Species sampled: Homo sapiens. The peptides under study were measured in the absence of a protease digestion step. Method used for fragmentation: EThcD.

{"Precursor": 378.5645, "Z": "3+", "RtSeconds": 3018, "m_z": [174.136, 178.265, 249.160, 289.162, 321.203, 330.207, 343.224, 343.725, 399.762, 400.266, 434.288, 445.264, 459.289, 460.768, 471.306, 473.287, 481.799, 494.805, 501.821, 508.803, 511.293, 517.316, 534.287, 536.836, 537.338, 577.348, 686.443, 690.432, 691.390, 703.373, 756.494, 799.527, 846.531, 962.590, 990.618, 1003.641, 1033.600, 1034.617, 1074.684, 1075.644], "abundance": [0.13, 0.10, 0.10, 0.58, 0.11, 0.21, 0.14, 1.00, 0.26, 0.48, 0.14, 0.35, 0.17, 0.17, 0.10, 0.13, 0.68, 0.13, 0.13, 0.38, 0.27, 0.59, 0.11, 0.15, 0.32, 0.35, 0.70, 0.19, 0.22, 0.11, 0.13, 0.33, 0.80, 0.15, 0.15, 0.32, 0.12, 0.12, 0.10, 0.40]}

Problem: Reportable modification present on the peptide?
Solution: No, none.

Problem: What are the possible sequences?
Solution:
1. DRRIKLYAV 99%

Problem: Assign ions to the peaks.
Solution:
* 577.348 = z5
* 690.432 = z6
* 846.531 = z7
* 501.821 = z8²⁺
* 473.287 = b7²⁺
* 508.803 = b8²⁺
* 289.162 = c2
* 445.264 = c3
* 686.443 = c5
* 343.725 = c5²⁺
* 799.527 = c6
* 400.266 = c6²⁺
* 962.590 = c7
* 481.799 = c7²⁺
* 517.316 = c8²⁺
* 1003.641 = z8+H